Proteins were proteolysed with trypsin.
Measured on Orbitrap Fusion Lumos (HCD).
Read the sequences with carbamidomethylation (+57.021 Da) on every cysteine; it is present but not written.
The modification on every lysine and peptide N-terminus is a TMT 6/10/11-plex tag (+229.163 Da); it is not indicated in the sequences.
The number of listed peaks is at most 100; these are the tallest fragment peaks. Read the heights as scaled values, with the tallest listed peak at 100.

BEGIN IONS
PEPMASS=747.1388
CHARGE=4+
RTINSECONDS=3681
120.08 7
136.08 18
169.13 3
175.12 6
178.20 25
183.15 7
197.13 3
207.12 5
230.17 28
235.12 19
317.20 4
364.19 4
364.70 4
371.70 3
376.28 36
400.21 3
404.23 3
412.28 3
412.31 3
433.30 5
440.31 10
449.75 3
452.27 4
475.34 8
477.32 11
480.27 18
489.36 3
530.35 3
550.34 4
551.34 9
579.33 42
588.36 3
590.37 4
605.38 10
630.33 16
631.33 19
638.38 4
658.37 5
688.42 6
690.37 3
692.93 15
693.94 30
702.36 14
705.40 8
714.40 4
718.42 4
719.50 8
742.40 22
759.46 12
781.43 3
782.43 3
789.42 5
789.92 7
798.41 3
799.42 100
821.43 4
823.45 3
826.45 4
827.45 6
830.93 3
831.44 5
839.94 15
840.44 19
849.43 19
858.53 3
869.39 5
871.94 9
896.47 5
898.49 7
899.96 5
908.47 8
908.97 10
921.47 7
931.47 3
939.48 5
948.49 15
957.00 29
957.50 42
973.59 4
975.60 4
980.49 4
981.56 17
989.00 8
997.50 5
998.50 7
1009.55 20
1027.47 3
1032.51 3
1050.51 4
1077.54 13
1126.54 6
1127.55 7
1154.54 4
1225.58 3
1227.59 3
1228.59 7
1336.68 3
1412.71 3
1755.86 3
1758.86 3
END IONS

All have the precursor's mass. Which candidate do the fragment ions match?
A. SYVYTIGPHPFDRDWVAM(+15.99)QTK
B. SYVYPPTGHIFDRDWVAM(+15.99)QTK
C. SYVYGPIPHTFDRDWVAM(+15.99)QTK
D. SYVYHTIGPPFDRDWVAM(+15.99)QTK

Candidate C: SYVYGPIPHTFDRDWVAM(+15.99)QTK. The matched b and y ions number 12 for A, 13 for B, 16 for C and 13 for D.

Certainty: very strong
Assignments: 376.28: y1, 477.32: y2, 605.38: y3, 823.45: y5, 690.37: y9 2+, 871.94: y12 2+, 989.00: y14 2+, 317.20: b1, 480.27: b2, 579.33: b3, 742.40: b4, 799.42: b5, 896.47: b6, 1009.55: b7, 939.48: b14 2+, 1032.51: b15 2+, 588.36: y3-NH3, 688.42: y4-CH4SO, 759.46: y5-CH4SO, 858.53: y6-CH4SO, 658.37: y9-CH4SO 2+, 839.94: y12-CH4SO 2+, 931.47: y13-H2O 2+, 957.00: y14-CH4SO 2+, 980.49: y14-NH3 2+, 452.27: a2, 551.34: a3, 714.40: a4, 981.56: a7, 120.08: imm. F, 136.08: imm. Y, 230.17: intact tag, 840.44: y12-CH4SO 2+ iso1, 957.50: y14-CH4SO 2+ iso1